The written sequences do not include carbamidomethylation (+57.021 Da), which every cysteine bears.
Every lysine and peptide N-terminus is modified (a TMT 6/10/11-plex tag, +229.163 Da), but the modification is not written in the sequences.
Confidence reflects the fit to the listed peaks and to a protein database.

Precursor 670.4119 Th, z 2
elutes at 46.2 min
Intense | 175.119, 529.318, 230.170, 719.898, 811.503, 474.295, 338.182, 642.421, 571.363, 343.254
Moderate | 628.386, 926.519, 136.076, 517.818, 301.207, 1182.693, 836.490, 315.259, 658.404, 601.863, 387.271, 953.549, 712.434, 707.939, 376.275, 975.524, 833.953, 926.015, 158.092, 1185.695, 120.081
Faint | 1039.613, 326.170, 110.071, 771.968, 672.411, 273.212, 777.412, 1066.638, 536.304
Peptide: ALDVPVELVR - 99%
Precursor mass error: +1.4 ppm | Share of listed intensity explained: 40% | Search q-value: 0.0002 | Organism: Oceanidesulfovibrio marinus | Measured neutral mass: 1338.809 Da
Identified fragments: y1 +R = 175.119 | y3 +LV = 387.271 | y6 +PVE = 712.434 | y7 +V = 811.503 | y9 +LD = 1039.613 | b1 +A = 301.207 | b3 +LD = 529.318 | b4 +V = 628.386 | b7 +PVE = 953.549 | b8 +L = 1066.638 | y1-NH3 = 158.092 | a1 = 273.212 | PVE internal = 326.170 | tag ion = 230.170

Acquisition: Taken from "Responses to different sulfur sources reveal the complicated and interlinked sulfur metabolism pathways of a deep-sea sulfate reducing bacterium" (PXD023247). Sample source (organism): Oceanidesulfovibrio marinus. Sample conditions: run type: fraction series; strain: CS1; material: cells. The peptides come from proteins digested with trypsin. The mass spectrometer used was Q Exactive Plus, with HCD as the fragmentation method.